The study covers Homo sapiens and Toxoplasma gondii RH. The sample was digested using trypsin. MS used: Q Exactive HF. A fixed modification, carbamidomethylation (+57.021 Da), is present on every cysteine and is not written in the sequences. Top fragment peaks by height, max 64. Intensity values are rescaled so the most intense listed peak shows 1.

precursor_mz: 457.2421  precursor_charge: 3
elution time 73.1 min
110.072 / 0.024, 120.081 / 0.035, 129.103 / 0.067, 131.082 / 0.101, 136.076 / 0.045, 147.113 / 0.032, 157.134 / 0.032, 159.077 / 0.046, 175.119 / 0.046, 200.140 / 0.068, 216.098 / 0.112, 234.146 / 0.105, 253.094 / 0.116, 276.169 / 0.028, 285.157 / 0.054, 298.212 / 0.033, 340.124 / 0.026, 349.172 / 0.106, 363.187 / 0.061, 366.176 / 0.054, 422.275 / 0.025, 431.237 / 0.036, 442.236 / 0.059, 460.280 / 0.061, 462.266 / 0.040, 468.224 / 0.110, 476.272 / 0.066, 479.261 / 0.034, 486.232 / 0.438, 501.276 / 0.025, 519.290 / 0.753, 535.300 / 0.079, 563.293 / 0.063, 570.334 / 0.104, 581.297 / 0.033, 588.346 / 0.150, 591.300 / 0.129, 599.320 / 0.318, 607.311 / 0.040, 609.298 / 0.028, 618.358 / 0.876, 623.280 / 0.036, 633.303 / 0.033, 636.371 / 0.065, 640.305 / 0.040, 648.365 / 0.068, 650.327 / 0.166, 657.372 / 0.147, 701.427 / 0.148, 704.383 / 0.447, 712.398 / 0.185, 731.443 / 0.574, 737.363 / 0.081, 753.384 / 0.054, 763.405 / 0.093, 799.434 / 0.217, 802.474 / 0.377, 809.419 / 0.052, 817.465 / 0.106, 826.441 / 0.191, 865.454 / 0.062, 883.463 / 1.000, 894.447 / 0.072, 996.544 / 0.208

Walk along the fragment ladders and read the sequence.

Given a precursor m/z of 457.2421 and a charge of 3+, the neutral mass equals 1368.704 Da.

y series, reading in from the C-terminus, initial value water plus a proton (19.018):
y1 147.113: +128.095 = K
y2 234.146: +87.033 = S
y3 349.172: +115.026 = D
y4 486.232: +137.060 = H
y5 599.320: +113.088 = L/I
y6 712.398: +113.078 = L/I
y7 826.441: +114.043 = N
y8 883.463: +57.022 = G
y9 996.544: +113.081 = L/I
Taking the last y ion from MH+ leaves 373.17 = residues left unassigned

Partial sequence: [373.17]LGNLLHDSK. I and L are not distinguished.

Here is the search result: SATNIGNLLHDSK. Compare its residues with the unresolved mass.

373.17 = SATN (calculated 373.160)
Whole peptide: calculated 1368.700 Da, measured 1368.704.

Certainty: 99%
Assignments:
- 110.07: imm. H
- 129.10: y1-H2O
- 131.08: a2
- 147.11: y1
- 159.08: b2
- 234.15: y2
- 285.16: internal NIG
- 340.12: internal HDS
- 349.17: y3
- 366.18: internal LHD
- 442.24: y8++
- 468.22: y4-H2O
- 479.26: internal LLHD
- 486.23: y4
- 581.30: y5-H2O
- 599.32: y5
- 640.31: b7-H2O
- 712.40: y6
- 753.38: b8-H2O
- 809.42: y7-NH3
- 826.44: y7
- 865.45: y8-H2O
- 883.46: y8
- 996.54: y9